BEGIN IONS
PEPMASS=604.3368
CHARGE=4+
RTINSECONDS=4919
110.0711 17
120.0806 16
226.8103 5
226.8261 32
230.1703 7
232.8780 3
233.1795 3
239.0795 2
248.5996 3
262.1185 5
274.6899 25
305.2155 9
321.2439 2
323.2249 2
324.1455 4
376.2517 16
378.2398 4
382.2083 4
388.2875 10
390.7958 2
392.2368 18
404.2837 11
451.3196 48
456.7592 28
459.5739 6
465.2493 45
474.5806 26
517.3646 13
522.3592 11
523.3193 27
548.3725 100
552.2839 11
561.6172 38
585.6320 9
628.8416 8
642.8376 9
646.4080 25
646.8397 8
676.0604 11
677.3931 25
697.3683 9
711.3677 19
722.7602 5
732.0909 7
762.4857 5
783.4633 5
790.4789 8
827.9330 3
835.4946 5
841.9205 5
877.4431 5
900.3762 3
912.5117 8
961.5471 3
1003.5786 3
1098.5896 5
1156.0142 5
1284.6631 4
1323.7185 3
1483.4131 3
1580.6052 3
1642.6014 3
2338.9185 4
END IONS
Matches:
- [TMTpro]-VLEHEWWHFNALPK[TMTpro] (prob. 99%)
Mods: a TMTpro tag on the N-terminus and a TMTpro tag on K14 | Mass error: -0.5 ppm | Intensity explained: 57% | Bond coverage: 12 of 13 | Species: Bdellovibrio bacteriovorus | Observed mass: 2413.318 Da
Identified fragments:
- y2, 548.3725
- y1, 451.3196
- b10+++, 561.6172
- b5++, 456.7592
- b8+++, 474.5806
- y2++, 274.6899
- b3, 646.4080
- b8++, 711.3677
- b4++, 392.2368
- imm H, 110.0711
- imm F, 120.0806
- b2, 517.3646
- b1, 404.2837
- tag ion, 305.2155
- b7++, 642.8376
- b5, 912.5117
- b10++, 841.9205
- b11++, 877.4431
- b4, 783.4633
- b6, 1098.5896
- int(FN), 262.1185
- int(WH), 324.1455
- b7, 1284.6631

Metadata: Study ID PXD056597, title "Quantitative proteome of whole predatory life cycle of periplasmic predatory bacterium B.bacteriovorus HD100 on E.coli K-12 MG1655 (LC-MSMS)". Taxon: Bdellovibrio bacteriovorus HD100. The sample: strain: HD100 and K-12 MG1655; material: cell pellet; genotype: wild type; medium: Ca/HEPES buffer. The proteins underwent trypsin digestion. Instrument: Orbitrap Fusion Lumos.